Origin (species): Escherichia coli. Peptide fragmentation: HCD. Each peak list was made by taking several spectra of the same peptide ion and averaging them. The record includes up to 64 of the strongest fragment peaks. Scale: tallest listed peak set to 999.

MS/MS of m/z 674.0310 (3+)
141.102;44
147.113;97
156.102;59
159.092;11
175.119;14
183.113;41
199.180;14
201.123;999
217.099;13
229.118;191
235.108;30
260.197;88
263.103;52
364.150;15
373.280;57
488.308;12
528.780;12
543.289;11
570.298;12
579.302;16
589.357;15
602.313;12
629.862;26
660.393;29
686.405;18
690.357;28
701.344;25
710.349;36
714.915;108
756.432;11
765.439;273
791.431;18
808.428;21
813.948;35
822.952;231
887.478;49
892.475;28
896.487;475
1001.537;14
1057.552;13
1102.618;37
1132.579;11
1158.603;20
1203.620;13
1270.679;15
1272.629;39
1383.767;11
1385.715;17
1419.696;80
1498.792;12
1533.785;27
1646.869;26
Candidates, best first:
#1 DIFDTGIRPITMATDLLK, confident
Modified residues: none; Formula: C90H150N22O28S; Bond coverage: 15 of 17; Protein: Putative oxidoreductase YgfK (ygfK, Q46811)
Interpreted peaks: y1 at 147.113; a2 at 201.123; b2 at 229.118; internal FD-CO at 235.108; y2 at 260.197; internal FD at 263.103; internal FDT at 364.150; y3 at 373.280; y4 at 488.308; y5 at 589.357; y11²⁺ at 629.862; y6 at 660.393; y12²⁺ at 686.405; y13²⁺ at 714.915; y14-H2O²⁺ at 756.432; y14²⁺ at 765.439; y7 at 791.431; y15-H2O²⁺ at 813.948; y15²⁺ at 822.952; y16-H2O²⁺ at 887.478; y8 at 892.475; y16²⁺ at 896.487; y10 at 1102.618